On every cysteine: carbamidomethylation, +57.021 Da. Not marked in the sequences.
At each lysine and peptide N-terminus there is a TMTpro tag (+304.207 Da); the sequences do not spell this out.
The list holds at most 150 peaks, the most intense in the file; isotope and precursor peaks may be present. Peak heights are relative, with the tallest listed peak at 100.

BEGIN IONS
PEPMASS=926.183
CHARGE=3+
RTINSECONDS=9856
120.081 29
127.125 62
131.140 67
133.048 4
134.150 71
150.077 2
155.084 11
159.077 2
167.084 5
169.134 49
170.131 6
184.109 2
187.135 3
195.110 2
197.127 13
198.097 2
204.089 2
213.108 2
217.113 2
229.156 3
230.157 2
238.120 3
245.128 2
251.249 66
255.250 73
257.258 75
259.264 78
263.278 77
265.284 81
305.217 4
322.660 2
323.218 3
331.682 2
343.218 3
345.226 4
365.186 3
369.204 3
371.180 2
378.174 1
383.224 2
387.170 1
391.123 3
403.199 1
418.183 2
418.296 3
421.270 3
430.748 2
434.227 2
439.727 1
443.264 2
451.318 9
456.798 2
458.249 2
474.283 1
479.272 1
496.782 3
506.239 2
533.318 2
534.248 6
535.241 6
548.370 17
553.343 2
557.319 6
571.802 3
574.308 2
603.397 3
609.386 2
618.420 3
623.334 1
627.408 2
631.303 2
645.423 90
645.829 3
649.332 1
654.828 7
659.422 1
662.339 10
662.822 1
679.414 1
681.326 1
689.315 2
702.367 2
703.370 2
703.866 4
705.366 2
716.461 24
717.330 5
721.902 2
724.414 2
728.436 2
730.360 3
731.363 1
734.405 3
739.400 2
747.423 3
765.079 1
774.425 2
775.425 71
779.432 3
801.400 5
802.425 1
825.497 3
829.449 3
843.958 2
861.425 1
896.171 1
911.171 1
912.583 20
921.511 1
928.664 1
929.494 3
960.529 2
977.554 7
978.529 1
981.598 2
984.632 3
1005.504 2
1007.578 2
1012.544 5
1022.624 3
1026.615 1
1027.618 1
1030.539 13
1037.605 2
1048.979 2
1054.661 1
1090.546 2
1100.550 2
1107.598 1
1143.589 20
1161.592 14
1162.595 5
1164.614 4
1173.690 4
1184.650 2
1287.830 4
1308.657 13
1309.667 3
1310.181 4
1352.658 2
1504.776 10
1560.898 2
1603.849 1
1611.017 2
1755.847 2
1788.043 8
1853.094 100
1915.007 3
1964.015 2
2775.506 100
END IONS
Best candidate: DNQLPGTMFPVVFNPVAPPK - 99%
Formula: C117[13C]14H204N26[15N]4O33S | Monoisotopic mass: 2775.5279 Da | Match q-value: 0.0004 | Order not shown by the fragments: D1-Q3, P5-G6, P10-V11, P15-V16
Assigned peaks:
645.42,y3
134.15,reporter ion
775.43,b4
131.14,reporter ion
127.13,reporter ion
120.08,immonium F
716.46,y4
912.58,y6
1143.59,b8-H2O
548.37,y2
1161.59,b8
1030.54,b7
1308.66,b9
1504.78,b11
662.34,b3
451.32,y1
1012.54,b7-H2O
1162.60,b8 isotope
1173.69,y8
323.22,y3++
1309.67,b9 isotope
929.49,b6
456.80,y6++
443.26,FPVV internal
1027.62,y7 isotope
1026.62,y7
1603.85,b12
387.17,PGTM internal

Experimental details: The biological source of the sample is Cricetulus griseus. The sample: run type: fraction series; strain: CHO-K1 GS; material: cells; extract: tryptic peptides, high pH reversed-phase fraction; fraction: fraction 4. Digestion enzyme: trypsin. The peptides were measured on timsTOF Pro.